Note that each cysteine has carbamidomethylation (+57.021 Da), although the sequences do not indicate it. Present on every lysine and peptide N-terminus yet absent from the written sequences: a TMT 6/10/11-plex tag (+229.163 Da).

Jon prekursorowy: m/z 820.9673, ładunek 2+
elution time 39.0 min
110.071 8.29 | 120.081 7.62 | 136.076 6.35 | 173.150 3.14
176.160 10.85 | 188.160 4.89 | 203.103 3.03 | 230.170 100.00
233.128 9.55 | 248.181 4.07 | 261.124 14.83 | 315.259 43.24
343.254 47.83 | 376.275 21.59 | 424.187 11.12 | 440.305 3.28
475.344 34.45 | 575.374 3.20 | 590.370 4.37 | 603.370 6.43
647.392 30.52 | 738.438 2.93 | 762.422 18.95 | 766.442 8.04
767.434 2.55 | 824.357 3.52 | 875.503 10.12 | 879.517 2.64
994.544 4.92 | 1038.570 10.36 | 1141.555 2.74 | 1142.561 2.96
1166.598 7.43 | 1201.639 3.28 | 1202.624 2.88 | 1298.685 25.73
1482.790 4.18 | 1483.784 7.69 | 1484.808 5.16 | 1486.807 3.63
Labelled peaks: 136.08 (Y immonium) | 230.17 (intact tag) | 233.13 (internal PY-CO) | 261.12 (internal PY) | 315.26 (a1) | 343.25 (b1) | 376.28 (y1) | 424.19 (internal PYY) | 440.31 (b2) | 475.34 (y2) | 575.37 (a3) | 590.37 (y3) | 603.37 (b3) | 647.39 (y4) | 762.42 (y5) | 875.50 (y6) | 879.52 (b5) | 994.54 (b6) | 1038.57 (y7) | 1166.60 (b8) | 1201.64 (y8) | 1298.69 (y9)
Interpretation: LPYYIDGDVK
How sure: 0.99
Lower-ranked matches: none
Theoretical neutral mass: 1639.9227 Da | Precursor mass error: -1.6 ppm | Backbone bonds with an ion: 9 of 9 | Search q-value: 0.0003 | Source protein: Glutathione S-transferase class-mu 26 kDa isozyme (P08515) | Location: 55-64 | Peptide ends: one end was not made by the enzyme | Stretches of unproven order: none

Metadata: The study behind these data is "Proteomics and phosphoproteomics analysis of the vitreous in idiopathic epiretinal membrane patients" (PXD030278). Sample species: Homo sapiens. The sample: material: vitreous humor. Cleaved with trypsin. Setup: Orbitrap Exploris 480, HCD.